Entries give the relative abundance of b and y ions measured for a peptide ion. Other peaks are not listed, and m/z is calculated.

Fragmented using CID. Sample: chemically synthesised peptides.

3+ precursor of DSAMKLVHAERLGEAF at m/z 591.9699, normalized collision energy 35
166.086 1 y(1)
203.066 4 b(2)
237.123 6 y(2)
267.123 1 b(5)²⁺
274.103 9 b(3)
366.166 1 y(3)
373.199 2 b(7)²⁺
405.144 6 b(4)
411.211 3 y(7)²⁺
423.187 3 y(4)
441.729 21 b(8)²⁺
446.730 3 y(8)²⁺
477.247 12 b(9)²⁺
515.259 36 y(9)²⁺
533.239 6 b(5)
536.271 7 y(5)
541.769 6 b(10)²⁺
619.819 5 b(11)²⁺
621.336 13 y(11)²⁺
646.323 6 b(6)
676.361 8 b(12)²⁺
685.383 44 y(12)²⁺
692.373 8 y(6)
704.872 10 b(13)²⁺
745.391 22 b(7)
750.903 35 y(13)²⁺
769.393 42 b(14)²⁺
786.422 58 y(14)²⁺
804.912 100 b(15)²⁺
821.415 20 y(7)
829.938 4 y(15)²⁺
882.450 2 b(8)
892.452 45 y(8)
953.487 1 b(9)
1029.511 8 y(9)
1082.530 1 b(10)
1128.580 2 y(10)
1238.631 1 b(11)
1241.664 1 y(11)
1369.759 1 y(12)

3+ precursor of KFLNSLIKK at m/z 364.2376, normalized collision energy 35
138.108 1 y(2)²⁺
147.113 8 y(1)
194.650 5 y(3)²⁺
195.131 1 b(3)²⁺
251.192 7 y(4)²⁺
252.152 2 b(4)²⁺
275.208 7 y(2)
276.171 2 b(2)
294.708 8 y(5)²⁺
295.668 7 b(5)²⁺
351.729 3 y(6)²⁺
388.292 64 y(3)
389.255 19 b(3)
408.271 25 y(7)²⁺
408.753 25 b(7)²⁺
472.800 17 b(8)²⁺
481.805 100 y(8)²⁺
501.376 9 y(4)
503.298 4 b(4)
588.408 4 y(5)
590.330 22 b(5)
702.451 5 y(6)
703.414 5 b(6)
815.535 1 y(7)
816.498 2 b(7)

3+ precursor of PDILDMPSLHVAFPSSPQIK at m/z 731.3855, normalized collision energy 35
213.087 10 b(2)
243.158 1 y(4)²⁺
260.197 1 y(2)
286.674 1 y(5)²⁺
326.171 26 b(3)
330.190 1 y(6)²⁺
378.716 7 y(7)²⁺
388.255 1 y(3)
439.255 12 b(4)
452.250 4 y(8)²⁺
485.308 5 y(4)
537.303 3 y(10)²⁺
554.282 28 b(5)
560.279 25 b(10)²⁺
572.340 6 y(5)
605.833 15 y(11)²⁺
609.813 35 b(11)²⁺
645.332 38 b(12)²⁺
659.372 4 y(6)
662.375 5 y(12)²⁺
685.323 13 b(6)
705.891 3 y(13)²⁺
718.866 26 b(13)²⁺
754.417 52 y(14)²⁺
756.425 73 y(7)
767.392 2 b(14)²⁺
782.375 1 b(7)
810.908 5 b(15)²⁺
819.937 81 y(15)²⁺
854.424 3 b(16)²⁺
869.407 2 b(8)
877.451 100 y(16)²⁺
902.951 3 b(17)²⁺
903.493 35 y(8)
933.993 83 y(17)²⁺
966.980 4 b(18)²⁺
974.531 49 y(9)
982.491 6 b(9)
990.535 55 y(18)²⁺
1023.522 4 b(19)²⁺
1073.599 13 y(10)
1119.550 3 b(10)
1210.658 3 y(11)
1218.619 1 b(11)
1289.656 3 b(12)
1323.742 1 y(12)
1410.774 1 y(13)
1436.724 2 b(13)
1507.827 1 y(14)
1620.809 1 b(15)
1638.867 1 y(15)
1707.841 1 b(16)

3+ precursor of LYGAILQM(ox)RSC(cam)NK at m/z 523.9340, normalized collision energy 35
211.097 1 y(3)²⁺
261.156 1 y(2)
277.155 7 b(2)
334.176 1 b(3)
405.213 1 b(4)
406.181 1 y(6)²⁺
421.186 1 y(3)
470.210 2 y(7)²⁺
508.218 1 y(4)
518.297 1 b(5)
526.752 1 y(8)²⁺
575.308 1 b(10)²⁺
583.294 7 y(9)²⁺
618.813 3 y(10)²⁺
631.381 1 b(6)
647.324 100 y(11)²⁺
655.323 7 b(11)²⁺
664.320 1 y(5)
712.345 1 b(12)²⁺
728.855 12 y(12)²⁺
759.440 1 b(7)
811.355 1 y(6)
906.475 1 b(8)
939.414 1 y(7)
1165.582 1 y(9)